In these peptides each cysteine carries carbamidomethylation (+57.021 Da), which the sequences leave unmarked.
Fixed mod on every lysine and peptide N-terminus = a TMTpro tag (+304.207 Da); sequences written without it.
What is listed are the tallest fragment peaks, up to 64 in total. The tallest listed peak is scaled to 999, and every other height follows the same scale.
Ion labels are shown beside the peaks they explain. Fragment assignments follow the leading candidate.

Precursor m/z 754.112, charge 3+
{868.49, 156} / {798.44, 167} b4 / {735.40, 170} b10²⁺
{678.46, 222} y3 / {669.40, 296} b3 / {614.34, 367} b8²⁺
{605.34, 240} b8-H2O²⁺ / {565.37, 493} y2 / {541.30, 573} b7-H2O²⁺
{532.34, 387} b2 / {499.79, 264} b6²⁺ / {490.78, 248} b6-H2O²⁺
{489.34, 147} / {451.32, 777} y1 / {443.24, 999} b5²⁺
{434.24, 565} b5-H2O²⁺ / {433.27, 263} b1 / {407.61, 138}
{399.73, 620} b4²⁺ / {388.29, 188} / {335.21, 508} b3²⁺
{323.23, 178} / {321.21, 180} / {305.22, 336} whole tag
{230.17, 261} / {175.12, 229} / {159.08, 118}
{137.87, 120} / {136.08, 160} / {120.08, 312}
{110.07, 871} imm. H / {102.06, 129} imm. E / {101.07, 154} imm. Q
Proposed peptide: QVHESLTQLELINK
Confidence: very high
Chemical formula: C88[13C]14H172N22[15N]4O30; Calculated monoisotopic mass: 2259.3084 Da; Matched intensity: 80%; From protein: Nesprin-1 (Syne1, Q6ZWR6); Location: 8051-8064; Organism: Mus musculus

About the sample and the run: This sample is of Mus musculus origin. Experimental condition: material: medial prefrontal cortex. Protease: trypsin. Spectra from Orbitrap Fusion Lumos.